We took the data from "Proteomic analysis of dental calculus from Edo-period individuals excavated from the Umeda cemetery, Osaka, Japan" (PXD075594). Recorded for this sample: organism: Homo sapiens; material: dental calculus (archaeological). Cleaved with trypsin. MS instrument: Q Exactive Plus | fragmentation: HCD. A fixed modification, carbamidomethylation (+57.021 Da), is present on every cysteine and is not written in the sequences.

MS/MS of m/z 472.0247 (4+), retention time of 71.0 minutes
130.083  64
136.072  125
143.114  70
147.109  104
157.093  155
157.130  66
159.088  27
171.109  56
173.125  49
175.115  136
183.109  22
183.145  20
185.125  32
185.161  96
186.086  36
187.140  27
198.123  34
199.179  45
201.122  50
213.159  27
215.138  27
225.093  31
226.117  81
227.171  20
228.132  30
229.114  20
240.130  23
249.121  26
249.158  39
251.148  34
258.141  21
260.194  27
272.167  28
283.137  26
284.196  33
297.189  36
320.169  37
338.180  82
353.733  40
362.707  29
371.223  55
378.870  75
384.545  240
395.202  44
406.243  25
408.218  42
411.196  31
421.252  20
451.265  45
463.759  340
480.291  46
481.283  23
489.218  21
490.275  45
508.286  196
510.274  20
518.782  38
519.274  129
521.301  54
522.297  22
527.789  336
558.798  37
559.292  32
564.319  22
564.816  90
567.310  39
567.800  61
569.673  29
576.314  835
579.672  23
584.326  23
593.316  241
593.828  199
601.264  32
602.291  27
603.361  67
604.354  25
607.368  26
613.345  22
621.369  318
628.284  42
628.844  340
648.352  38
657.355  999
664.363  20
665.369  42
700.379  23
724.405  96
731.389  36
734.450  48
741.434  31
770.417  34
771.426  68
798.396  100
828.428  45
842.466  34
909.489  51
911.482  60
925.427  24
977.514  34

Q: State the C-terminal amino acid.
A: R, arginine.

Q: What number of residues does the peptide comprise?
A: It contains 17 residues.

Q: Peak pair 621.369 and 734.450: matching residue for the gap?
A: gap=113.081; residue=leucine or isoleucine (L/I); residue mass=113.084

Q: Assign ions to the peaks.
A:
- a2, 173.125
- b2, 201.122
- int. PQG, 283.137
- int. LGL, 284.196
- b3-H2O, 320.169
- b3, 338.180
- y6-NH3 2+, 362.707
- y6 2+, 371.223
- y10 3+, 384.545
- int. SHLG, 395.202
- int. PQGQ, 411.196
- int. HLGL, 421.252
- b4, 451.265
- y8 2+, 463.759
- a5, 480.291
- b5-H2O, 490.275
- b5, 508.286
- y9-H2O 2+, 518.782
- y9-NH3 2+, 519.274
- y9 2+, 527.789
- y10-H2O 2+, 567.310
- y10-NH3 2+, 567.800
- y10 2+, 576.314
- b6-H2O, 603.361
- b6, 621.369
- y6-NH3, 724.405
- b7, 734.450
- y6, 741.434
- y8-NH3, 909.489

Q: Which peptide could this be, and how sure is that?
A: ISHLGLLPQGQPERLAR
Confidence: 99%

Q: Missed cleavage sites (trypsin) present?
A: 1 in total, after R14.